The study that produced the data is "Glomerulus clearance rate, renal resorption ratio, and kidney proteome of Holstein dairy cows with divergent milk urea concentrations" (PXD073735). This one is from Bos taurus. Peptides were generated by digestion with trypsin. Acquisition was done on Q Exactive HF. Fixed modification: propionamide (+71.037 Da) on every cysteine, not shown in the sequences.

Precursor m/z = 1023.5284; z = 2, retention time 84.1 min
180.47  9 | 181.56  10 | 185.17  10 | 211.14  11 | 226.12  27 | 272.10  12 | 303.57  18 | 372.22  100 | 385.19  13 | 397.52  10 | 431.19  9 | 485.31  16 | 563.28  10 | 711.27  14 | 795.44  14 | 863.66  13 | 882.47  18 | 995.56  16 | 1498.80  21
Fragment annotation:
372.22,y3+
485.31,y4+
795.44,y6+
882.47,y7+
995.56,y8+
1498.80,y12+
211.14,b2+
385.19,b3+
226.12,internal PQ
272.10,internal PC
Suggested sequence: LPCYFENLLSYFLPQK
ID confidence: 99%
PTMs: only the fixed ones
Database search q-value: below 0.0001
Measured neutral mass: 2045.042 Da
Residues the ladder does not order: L1-P2, F5-L8, Y11-F12, P14-K16